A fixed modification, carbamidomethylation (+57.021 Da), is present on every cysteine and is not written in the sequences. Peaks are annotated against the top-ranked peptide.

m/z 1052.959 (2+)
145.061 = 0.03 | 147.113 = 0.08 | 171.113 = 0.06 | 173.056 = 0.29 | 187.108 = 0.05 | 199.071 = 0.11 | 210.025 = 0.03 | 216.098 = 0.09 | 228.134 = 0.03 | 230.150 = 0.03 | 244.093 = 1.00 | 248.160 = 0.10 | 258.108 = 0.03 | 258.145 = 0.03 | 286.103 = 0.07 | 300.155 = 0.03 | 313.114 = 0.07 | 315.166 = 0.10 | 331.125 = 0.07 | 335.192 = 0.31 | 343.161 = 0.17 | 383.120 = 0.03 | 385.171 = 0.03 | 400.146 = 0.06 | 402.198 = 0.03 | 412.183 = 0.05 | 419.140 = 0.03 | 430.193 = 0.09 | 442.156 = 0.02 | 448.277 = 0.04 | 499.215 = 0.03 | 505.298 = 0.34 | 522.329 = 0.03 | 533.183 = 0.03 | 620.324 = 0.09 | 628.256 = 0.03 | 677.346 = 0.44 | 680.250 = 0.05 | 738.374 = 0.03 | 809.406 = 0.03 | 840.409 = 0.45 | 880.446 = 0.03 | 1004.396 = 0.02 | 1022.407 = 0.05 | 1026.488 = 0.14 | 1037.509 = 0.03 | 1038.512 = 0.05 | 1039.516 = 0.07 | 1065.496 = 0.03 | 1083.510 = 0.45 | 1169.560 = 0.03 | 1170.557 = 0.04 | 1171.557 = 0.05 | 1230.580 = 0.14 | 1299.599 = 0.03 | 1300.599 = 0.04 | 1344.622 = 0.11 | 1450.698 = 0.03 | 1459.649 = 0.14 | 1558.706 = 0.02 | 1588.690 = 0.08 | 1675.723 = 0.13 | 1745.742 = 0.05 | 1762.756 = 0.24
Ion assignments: 147.113 y(1) +K, 248.160 y(2) +T, 335.192 y(3) +S, 448.277 y(4) +L, 505.298 y(5) +G, 620.324 y(6) +D, 677.346 y(7) +G, 840.409 y(8) +Y, 1026.488 y(9) +W, 1083.510 y(10) +G, 1230.580 y(11) +F, 1344.622 y(12) +N, 1459.649 y(13) +D, 1588.690 y(14) +E, 1675.723 y(15) +S, 1762.756 y(16) +S, 173.056 b(2) +DG, 244.093 b(3) +A, 343.161 b(4) +V, 430.193 b(5) +S, 1022.407 b(10), 230.150 y(2)-H2O, 1065.496 y(10)-H2O, 1745.742 y(16)-NH3, 412.183 b(5)-H2O, 499.215 b(6)-H2O, 628.256 b(7)-H2O, 1004.396 b(10)-H2O, 145.061 a(2), 216.098 a(3), 315.166 a(4), 402.198 a(5), 171.113 internal AV, 187.108 internal VS, 228.134 internal GAV, 258.145 internal AVS, 419.140 internal SSED
Best match: DGAVSSEDNFGWYGDGLSTK
Probability correct: 99%
Mods: none | Calculated mass: 2103.9021 Da | Matched intensity: 83% | From protein: Uncharacterized protein (PLOB_00048453, A0ABN8PZ03) | Taxon: Porites lobata | Precursor neutral mass: 2103.903 Da | Residues whose order the peaks leave open: D1-G2

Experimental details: The sample was sourced from Porites lobata. Recorded for this sample: material: coral fragment; extract: host S9 post-mitochondrial protein fraction, tryptic digest. Peptides were generated by digestion with trypsin. Acquisition: HCD on Q Exactive.